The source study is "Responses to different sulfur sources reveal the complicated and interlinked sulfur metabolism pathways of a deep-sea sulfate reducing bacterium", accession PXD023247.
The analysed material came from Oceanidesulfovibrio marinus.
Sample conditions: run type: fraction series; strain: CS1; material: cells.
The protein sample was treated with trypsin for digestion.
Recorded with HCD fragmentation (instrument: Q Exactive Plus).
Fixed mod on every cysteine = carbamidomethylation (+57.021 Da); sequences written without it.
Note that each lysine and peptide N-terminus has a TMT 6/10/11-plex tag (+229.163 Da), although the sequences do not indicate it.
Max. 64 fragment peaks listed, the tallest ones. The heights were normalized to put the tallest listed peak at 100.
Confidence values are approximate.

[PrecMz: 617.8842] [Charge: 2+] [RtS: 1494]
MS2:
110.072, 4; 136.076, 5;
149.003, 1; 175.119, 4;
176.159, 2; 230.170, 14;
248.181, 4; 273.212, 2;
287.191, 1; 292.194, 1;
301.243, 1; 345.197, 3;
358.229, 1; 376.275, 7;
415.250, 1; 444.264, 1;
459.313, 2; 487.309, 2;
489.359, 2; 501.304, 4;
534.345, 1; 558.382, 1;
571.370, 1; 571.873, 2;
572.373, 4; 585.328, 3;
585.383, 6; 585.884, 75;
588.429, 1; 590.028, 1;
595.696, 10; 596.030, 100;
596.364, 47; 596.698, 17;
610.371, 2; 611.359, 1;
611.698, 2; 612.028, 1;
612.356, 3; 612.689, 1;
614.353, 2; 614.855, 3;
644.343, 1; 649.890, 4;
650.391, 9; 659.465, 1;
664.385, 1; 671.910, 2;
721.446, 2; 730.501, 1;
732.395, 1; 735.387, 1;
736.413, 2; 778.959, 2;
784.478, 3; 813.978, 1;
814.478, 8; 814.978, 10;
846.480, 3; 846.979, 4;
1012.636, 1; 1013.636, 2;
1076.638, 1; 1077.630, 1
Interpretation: GAM(ox)AAVLK
Match probability: 0.90
Could also be: none
Chemical formula: C49[13C]8H101N11[15N]2O14S
Explained intensity: 25%
Cleavages seen: 7 of 7
Observed mass: 1233.754 Da
Peak identities: 376.275 -> y_1 | 489.359 -> y_2 | 588.429 -> y_3 | 659.465 -> y_4 | 730.501 -> y_5 | 287.191 -> b_1 | 358.229 -> b_2 | 585.884 -> prec-CH4SO^2+ | 230.170 -> intact tag